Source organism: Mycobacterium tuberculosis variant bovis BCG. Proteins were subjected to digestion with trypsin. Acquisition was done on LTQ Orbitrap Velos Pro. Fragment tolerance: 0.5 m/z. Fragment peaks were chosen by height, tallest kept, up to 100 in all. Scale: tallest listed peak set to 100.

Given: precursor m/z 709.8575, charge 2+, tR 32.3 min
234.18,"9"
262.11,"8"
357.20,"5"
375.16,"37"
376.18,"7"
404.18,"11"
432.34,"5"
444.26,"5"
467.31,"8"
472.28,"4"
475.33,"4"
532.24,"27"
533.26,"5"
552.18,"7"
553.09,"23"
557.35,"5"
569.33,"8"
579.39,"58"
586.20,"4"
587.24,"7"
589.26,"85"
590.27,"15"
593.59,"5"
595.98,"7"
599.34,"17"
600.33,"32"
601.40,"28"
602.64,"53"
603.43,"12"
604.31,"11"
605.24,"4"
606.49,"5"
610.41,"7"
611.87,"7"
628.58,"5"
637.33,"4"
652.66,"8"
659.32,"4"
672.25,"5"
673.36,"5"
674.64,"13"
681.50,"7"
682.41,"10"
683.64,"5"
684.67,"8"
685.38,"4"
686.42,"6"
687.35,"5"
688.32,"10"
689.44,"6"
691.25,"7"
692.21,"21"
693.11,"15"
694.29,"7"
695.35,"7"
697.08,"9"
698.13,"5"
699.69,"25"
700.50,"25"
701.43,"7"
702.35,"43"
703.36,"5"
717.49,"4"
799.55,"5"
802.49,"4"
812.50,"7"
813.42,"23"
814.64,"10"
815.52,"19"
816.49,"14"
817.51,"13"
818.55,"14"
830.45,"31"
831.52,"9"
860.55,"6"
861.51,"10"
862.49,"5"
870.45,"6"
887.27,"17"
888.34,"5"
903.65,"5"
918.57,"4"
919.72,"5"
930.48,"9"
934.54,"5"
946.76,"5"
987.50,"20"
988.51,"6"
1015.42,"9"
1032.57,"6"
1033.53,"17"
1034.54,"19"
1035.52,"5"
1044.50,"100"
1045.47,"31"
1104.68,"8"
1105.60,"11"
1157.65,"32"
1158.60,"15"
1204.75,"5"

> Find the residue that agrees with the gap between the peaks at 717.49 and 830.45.
Gap of 112.96 observed, consistent with residue mass 113.08 for leucine or isoleucine (L/I).

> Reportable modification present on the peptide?
No, there is none to report.

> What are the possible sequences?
{"NFIGGDIIGGANDR": "99%"}

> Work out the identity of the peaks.
404.18 y(3); 475.33 y(4); 532.24 y(5); 589.26 y(6); 702.35 y(7); 815.52 y(8); 930.48 y(9); 987.50 y(10); 1044.50 y(11); 1157.65 y(12); 579.39 y(12)²⁺; 262.11 b(2); 375.16 b(3); 432.34 b(4); 604.31 b(6); 717.49 b(7); 830.45 b(8); 1015.42 b(11); 685.38 y(7)-NH3; 357.20 b(3)-H2O; 472.28 b(5)-NH3; 586.20 b(6)-H2O; 587.24 b(6)-NH3; 812.50 b(8)-H2O; 813.42 b(8)-NH3; 870.45 b(9)-NH3; 234.18 a(2); 802.49 a(8); 376.18 b(3) 13C; 533.26 y(5) 13C; 590.27 y(6) 13C; 605.24 b(6) 13C; 703.36 y(7) 13C; 831.52 b(8) 13C; 988.51 y(10) 13C; 1045.47 y(11) 13C; 1158.60 y(12) 13C

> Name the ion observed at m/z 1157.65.
m/z 1157.65: y(12), the last 12 residues (IGGDIIGGANDR), charge 1+.

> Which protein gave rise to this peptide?
Dehydrogenase (A4S10_01515, A0A045J463), residues 406 to 419 (shared; other genes: 5).

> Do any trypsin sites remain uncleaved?
No.